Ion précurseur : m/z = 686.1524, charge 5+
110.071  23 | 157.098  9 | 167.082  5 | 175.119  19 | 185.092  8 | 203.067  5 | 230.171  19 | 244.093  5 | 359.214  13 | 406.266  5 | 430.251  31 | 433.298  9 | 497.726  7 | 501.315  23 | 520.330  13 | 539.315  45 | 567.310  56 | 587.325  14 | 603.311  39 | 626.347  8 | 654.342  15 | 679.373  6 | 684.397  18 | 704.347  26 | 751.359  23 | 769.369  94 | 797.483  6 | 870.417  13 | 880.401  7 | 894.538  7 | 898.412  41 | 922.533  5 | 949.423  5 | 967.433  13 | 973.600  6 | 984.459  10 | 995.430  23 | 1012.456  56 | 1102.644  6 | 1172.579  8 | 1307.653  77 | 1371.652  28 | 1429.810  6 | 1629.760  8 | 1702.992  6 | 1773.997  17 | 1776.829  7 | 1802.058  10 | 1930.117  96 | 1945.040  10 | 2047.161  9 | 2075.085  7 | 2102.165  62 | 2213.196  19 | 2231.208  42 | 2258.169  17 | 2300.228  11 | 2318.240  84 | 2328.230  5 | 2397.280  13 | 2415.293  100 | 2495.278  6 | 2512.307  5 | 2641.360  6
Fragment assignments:
* 175.119 = y1
* 501.315 = y4
* 973.600 = y6
* 1102.644 = y7
* 1702.992 = y10
* 1802.058 = y11
* 1930.117 = y13
* 2102.165 = y15
* 2231.208 = y16
* 2318.240 = y17
* 2415.293 = y18
* 359.214 = b1
* 430.251 = b2
* 567.310 = b3
* 654.342 = b4
* 769.369 = b5
* 898.412 = b6
* 1012.456 = b7
* 2213.196 = y16-H2O
* 2300.228 = y17-H2O
* 2397.280 = y18-H2O
* 2512.307 = y19-NH3
* 2641.360 = y20-NH3
* 751.359 = b5-H2O
* 880.401 = b6-H2O
* 995.430 = b7-NH3
* 497.726 = b7-H2O++
* 539.315 = a3
* 626.347 = a4
* 870.417 = a6
* 984.459 = a7
* 157.098 = PS-CO internal
* 167.082 = PS-H2O internal
* 185.092 = PS internal
* 203.067 = SD internal
* 244.093 = EN internal
* 110.071 = immonium H
* 230.171 = cleaved tag
Matches:
1. [+229.1629]-EAHSDENPSEGDGAVNK[+229.1629]EEK[+229.1629]DVNLR, 99%
Modifications: a TMT 6/10/11-plex tag on the N-terminus, a TMT 6/10/11-plex tag on K17 and a TMT 6/10/11-plex tag on K20; Calculated mass: 3425.7268 Da; Precursor mass error: -0.3 ppm; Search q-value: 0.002; Source protein: Rho guanine nucleotide exchange factor 12 (ARHGEF12, Q9NZN5); Location: 1386-1410; Precursor neutral mass: 3425.726 Da; Order taken from the database: G11-D12, G13-A14, N16-E18, K20-D21, V22-L24

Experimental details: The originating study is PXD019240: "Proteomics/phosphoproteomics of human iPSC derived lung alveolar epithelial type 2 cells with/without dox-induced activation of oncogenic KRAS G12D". The sample material stems from Homo sapiens. Recorded for this sample: strain: iPSC line with NKX2-1 GFP and SFTPC tdTomato reporters; material: iPSC-derived alveolar epithelial type 2 cells; genotype: doxycycline-inducible KRAS G12D in AAVS1; extract: whole proteome; tmt mix: doxycycline vs vehicle. Cleaved with trypsin. The instrument was Q Exactive HF-X. Fragment m/z values are singly charged equivalents where a charge could be assigned, and as recorded otherwise.